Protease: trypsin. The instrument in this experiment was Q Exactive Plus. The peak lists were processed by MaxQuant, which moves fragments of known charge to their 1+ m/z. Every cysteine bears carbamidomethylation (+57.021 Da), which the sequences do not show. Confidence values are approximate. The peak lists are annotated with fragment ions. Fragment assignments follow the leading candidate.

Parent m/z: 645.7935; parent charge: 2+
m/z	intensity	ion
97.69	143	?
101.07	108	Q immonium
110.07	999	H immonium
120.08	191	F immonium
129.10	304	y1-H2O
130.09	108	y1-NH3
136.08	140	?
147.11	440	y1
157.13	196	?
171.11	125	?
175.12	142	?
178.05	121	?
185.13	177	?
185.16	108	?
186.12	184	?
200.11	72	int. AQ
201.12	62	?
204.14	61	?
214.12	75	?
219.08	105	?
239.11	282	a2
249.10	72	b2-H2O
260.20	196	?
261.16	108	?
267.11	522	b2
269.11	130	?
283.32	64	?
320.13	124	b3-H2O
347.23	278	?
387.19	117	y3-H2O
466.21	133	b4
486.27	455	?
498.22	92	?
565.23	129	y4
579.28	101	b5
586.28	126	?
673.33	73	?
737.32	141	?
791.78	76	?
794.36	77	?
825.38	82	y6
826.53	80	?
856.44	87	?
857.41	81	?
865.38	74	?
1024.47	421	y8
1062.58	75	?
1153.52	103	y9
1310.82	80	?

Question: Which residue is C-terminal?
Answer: Lysine (K)

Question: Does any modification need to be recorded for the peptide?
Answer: None to report.

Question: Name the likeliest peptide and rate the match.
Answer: HEAQLFCEEK
Probability correct: 99%
Other contenders: nothing close

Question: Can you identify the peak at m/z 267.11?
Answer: Peak m/z 267.11 -> b2: the first 2 residues (HE), charge 1+.

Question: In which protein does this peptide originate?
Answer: TetR/AcrR family transcriptional regulator (DA103_10490, A0A2T4Y0Q4), residues 82 to 91 (not unique: other genes encoding it, 7).

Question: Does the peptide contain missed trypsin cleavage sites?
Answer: No missed sites.

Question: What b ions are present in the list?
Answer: b2, b4 and b5.